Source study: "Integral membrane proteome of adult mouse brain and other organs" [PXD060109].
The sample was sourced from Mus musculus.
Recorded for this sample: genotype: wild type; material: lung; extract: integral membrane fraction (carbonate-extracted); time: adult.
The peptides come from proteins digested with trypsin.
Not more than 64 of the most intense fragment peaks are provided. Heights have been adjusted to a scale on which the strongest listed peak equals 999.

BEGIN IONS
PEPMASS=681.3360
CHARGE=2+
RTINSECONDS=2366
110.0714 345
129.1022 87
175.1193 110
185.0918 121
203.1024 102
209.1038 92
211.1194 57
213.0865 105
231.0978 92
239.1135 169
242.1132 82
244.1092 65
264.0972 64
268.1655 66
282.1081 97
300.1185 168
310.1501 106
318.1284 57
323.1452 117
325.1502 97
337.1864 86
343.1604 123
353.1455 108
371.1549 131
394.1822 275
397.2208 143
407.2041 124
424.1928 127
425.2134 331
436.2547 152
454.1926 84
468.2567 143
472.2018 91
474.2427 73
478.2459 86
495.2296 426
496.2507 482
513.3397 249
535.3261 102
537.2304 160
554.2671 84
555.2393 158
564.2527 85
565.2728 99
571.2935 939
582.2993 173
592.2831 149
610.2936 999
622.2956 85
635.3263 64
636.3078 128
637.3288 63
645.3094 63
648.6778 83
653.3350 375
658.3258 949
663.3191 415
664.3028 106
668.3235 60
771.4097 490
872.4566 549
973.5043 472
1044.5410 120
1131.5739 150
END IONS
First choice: ETSATTLSPGAGNR (prob. 99%)
Formula: C54H92N18O23 | From protein: Testis-expressed protein 264 homolog (Tex264, E9Q137) | Protein's organism: Mus musculus | Observed mass: 1360.657 Da
Fragment annotation:
- 175.1193: y1
- 474.2427: y5
- 571.2935: y6
- 658.3258: y7
- 771.4097: y8
- 872.4566: y9
- 973.5043: y10
- 1044.5410: y11
- 1131.5739: y12
- 231.0978: b2
- 318.1284: b3
- 554.2671: y6-NH3
- 478.2459: y10-H2O++
- 213.0865: b2-H2O
- 300.1185: b3-H2O
- 371.1549: b4-H2O
- 472.2018: b5-H2O
- 203.1024: a2
- 242.1132: internal SPG